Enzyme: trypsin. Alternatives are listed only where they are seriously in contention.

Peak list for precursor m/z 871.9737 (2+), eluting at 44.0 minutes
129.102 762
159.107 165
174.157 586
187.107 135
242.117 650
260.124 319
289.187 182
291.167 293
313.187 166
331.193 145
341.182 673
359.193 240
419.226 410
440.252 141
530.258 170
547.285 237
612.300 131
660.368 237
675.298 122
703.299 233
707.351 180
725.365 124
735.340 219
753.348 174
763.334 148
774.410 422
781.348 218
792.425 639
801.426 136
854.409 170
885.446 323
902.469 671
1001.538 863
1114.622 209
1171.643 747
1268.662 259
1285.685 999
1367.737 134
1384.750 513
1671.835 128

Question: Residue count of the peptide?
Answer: The peptide is 18 residues long.

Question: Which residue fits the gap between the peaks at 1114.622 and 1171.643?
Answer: The two peaks differ by 57.021; this matches glycine (G), residue mass 57.021.

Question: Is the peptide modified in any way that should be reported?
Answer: Negative.

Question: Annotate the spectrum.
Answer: y3 +SGK 291.167; y5 +GA 419.226; y6 +Q 547.285; y7 +L 660.368; y8 +N 774.410; y9 +Q 902.469; y10 +V 1001.538; y11 +L 1114.622; y12 +G 1171.643; y13 +N 1285.685; y14 +V 1384.750; b3 +TAS 260.124; b4 +V 359.193; y1-H2O 129.102; y2-NH3 187.107; y6-NH3 530.258; y9-NH3 885.446; y13-NH3 1268.662; y14-NH3 1367.737; b4-H2O 341.182; b5-H2O 440.252; b7-NH3 612.300; int VVN 313.187

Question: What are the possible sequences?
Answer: TASVVNGLVQNLQGASGK
ID confidence: high
Also possible: none close

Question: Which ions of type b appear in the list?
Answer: b3 and b4.

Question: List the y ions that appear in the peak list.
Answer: y3, y5, y6, y7, y8, y9, y10, y11, y12, y13 and y14.

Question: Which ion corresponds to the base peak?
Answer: m/z 1285.685 corresponds to y13, i.e. the last 13 residues (NGLVQNLQGASGK), charge 1+.